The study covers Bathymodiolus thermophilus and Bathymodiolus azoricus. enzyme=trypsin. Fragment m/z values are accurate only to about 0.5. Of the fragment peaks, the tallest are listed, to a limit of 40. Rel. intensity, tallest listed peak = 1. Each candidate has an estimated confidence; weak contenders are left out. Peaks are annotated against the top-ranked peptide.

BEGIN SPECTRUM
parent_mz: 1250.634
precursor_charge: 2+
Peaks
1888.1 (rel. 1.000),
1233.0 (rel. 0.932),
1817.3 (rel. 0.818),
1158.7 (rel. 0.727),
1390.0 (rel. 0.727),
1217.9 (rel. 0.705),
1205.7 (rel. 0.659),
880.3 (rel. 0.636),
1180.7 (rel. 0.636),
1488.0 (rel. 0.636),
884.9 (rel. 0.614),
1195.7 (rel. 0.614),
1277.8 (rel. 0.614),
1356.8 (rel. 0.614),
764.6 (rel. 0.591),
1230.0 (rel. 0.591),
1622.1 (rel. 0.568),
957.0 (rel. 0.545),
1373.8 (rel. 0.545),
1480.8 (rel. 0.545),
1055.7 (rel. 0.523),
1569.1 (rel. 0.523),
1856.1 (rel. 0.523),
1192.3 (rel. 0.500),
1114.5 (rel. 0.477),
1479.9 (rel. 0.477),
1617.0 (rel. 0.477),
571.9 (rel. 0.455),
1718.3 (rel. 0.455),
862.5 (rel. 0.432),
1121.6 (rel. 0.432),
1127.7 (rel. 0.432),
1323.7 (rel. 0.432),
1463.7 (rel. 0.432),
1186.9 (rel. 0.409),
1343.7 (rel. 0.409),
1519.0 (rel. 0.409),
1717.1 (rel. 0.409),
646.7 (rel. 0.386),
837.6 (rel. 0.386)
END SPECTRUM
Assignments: b11 1127.7; y9 1158.7; y11 1373.8; b14 1479.9; b14 13C 1480.8; y14 1717.1; y14 13C 1718.3
Best match: TGDIQVAVTEIQSHDFIQEEIK, 90%
PTMs: none
Chemical formula: C109H174N28O39
Explained intensity: 16%
Backbone bonds with an ion: 4 of 21
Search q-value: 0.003
Order taken from the database: T1-V8, T9-I11, Q12-S13, D15-K22